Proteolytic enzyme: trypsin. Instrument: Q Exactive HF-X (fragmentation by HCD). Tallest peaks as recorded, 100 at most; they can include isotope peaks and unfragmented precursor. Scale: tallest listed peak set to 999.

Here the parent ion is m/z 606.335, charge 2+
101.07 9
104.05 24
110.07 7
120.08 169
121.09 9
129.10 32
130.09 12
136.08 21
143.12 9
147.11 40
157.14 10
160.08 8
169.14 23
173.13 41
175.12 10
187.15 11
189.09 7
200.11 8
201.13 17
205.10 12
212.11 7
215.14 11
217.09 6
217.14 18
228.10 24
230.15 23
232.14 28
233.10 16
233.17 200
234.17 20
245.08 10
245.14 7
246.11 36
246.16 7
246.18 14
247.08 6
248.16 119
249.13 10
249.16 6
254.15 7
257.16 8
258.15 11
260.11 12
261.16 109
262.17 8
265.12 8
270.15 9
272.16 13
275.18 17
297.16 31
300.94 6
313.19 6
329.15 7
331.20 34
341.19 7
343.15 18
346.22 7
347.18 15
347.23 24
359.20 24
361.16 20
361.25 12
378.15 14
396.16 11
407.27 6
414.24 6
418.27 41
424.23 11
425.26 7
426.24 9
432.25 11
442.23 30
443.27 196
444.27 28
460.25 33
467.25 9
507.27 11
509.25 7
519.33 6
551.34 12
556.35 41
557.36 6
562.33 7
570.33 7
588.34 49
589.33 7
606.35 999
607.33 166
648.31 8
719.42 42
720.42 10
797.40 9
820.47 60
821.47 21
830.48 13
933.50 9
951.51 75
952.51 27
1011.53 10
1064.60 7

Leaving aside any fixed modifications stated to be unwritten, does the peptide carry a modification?
No modification to report.

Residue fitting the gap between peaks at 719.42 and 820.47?
Observed difference: 101.05. Matching residue: threonine (T). Residue mass: 101.05.

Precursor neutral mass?
The calculation (m/z − 1.00728) × 2 returns 1210.655 Da.

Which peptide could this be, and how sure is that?
- FLMTYLPAQK: 99%

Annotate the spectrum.
147.11 [y1], 275.18 [y2], 443.27 [y4], 556.35 [y5], 719.42 [y6], 820.47 [y7], 951.51 [y8], 1064.60 [y9], 261.16 [b2], 129.10 [y1-H2O], 130.09 [y1-NH3], 257.16 [y2-H2O], 258.15 [y2-NH3], 425.26 [y4-H2O], 426.24 [y4-NH3], 933.50 [y8-H2O], 467.25 [y8-H2O++], 233.17 [a2], 200.11 [internal AQ], 205.10 [internal MT-CO], 217.14 [internal LM-CO], 233.10 [internal MT], 245.14 [internal LM], 265.12 [internal TY], 297.16 [internal PAQ], 378.15 [internal MTY-H2O], 396.16 [internal MTY], 509.25 [internal LMTY], 101.07 [immonium Q], 104.05 [immonium M], 120.08 [immonium F], 136.08 [immonium Y], 121.09 [immonium F M+1], 234.17 [a2 M+1], 262.17 [b2 M+1], 444.27 [y4 M+1], 557.36 [y5 M+1], 720.42 [y6 M+1], 821.47 [y7 M+1], 952.51 [y8 M+1]

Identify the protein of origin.
tRNA-specific 2-thiouridylase MnmA (mnmA, A0AAW9K9J1, Carnobacterium maltaromaticum), residues 215 to 224.

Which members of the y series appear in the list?
y1, y2, y4, y5, y6, y7, y8 and y9.

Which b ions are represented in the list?
b2.

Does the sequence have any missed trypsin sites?
None were missed.